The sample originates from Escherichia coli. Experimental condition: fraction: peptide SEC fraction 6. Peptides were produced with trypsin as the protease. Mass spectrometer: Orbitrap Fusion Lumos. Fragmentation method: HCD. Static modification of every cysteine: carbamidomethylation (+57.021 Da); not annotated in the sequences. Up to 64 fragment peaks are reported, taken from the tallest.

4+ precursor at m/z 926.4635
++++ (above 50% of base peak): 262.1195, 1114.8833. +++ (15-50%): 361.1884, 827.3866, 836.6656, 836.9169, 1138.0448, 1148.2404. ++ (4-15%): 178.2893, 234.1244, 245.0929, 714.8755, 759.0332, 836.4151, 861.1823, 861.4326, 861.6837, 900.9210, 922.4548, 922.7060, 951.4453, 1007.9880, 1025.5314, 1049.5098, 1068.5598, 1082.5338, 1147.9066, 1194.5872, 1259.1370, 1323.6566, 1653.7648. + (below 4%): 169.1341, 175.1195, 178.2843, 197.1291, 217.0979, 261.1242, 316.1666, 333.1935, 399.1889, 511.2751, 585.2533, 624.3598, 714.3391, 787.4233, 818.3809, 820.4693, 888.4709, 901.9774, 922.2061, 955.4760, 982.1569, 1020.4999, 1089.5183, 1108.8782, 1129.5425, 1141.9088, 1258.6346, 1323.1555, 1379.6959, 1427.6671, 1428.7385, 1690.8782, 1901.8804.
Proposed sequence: FNVPVSDADIEKLPYITFPEGSEEHTYLHAQR
Estimated confidence: 0.99
Other possibilities: none found
Elemental formula: C168H248N42O53 | Precursor mass error: +6.7 ppm | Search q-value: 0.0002 | From protein: Pyruvate dehydrogenase E1 component (aceE, P0AFG9) | Residues: 425-456 | Taxon: Escherichia coli | Neutral mass: 3701.825 Da
What each peak is: 169.1341 (internal-VP-CO), 175.1195 (y1), 197.1291 (internal-VP), 234.1244 (a2), 245.0929 (b2-NH3), 261.1242 (internal-PY), 262.1195 (b2), 333.1935 (a3), 361.1884 (b3), 399.1889 (internal-PVSD), 511.2751 (y4), 585.2533 (internal-PVSDAD), 624.3598 (y5), 714.3391 (y12++), 714.8755 (b13++), 759.0332 (y19+++), 787.4233 (y6), 818.3809 (y14-H2O++), 827.3866 (y14++), 836.4151 (b15-NH3++), 836.9169 (b15-NH3++ 13C), 861.1823 (y30++++), 861.4326 (y30++++ 13C), 861.6837 (y30++++ 13C2), 888.4709 (y7), 900.9210 (y15++), 922.2061 (parent-NH3++++), 922.4548 (parent-NH3++++ 13C), 922.7060 (parent-NH3++++ 13C2), 951.4453 (y16++), 982.1569 (y25+++), 1007.9880 (y17++), 1020.4999 (y26+++), 1025.5314 (y8), 1049.5098 (y27+++), 1082.5338 (y28+++), 1089.5183 (y18++), 1114.8833 (y29+++), 1129.5425 (y19-NH3++), 1138.0448 (y19++), 1147.9066 (y30+++), 1148.2404 (y30+++ 13C), 1194.5872 (y20++), 1258.6346 (y21++), 1259.1370 (y21++ 13C), 1323.1555 (y22++), 1323.6566 (y22++ 13C), 1379.6959 (y23++), 1427.6671 (y12), 1428.7385 (b13), 1653.7648 (y14), 1901.8804 (y16)